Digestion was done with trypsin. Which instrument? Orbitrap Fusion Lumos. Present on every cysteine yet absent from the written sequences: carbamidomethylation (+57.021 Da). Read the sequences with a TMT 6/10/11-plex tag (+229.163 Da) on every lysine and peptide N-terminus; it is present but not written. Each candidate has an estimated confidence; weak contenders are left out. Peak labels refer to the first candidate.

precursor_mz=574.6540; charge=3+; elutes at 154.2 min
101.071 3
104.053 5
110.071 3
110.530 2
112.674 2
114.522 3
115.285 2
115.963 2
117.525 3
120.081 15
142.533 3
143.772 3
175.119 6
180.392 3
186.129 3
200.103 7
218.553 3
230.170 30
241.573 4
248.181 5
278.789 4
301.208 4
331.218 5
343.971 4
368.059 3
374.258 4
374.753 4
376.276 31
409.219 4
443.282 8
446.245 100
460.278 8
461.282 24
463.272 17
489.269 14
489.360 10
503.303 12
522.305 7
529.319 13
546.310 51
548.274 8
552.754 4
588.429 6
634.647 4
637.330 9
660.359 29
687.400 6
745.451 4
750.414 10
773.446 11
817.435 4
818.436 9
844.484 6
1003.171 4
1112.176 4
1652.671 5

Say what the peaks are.
y1 at 175.119, y3 at 409.219, y4 at 522.305, y5 at 637.330, y6 at 750.414, b1 at 301.208, b3 at 529.319, b4 at 660.359, b5 at 773.446, b6 at 844.484, a5 at 745.451, internal-LDLF at 489.269, imm. Q at 101.071, imm. M at 104.053, imm. F at 120.081, tag ion at 230.170

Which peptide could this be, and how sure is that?
AVEMLAQLDLFSR - 0.99

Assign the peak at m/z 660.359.
Ion: b4. m/z: 660.359. Corresponds to the first 4 residues (AVEM), charge 1+.

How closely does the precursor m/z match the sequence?
By calculation the m/z is 574.6534, which means an error of +1.0 ppm.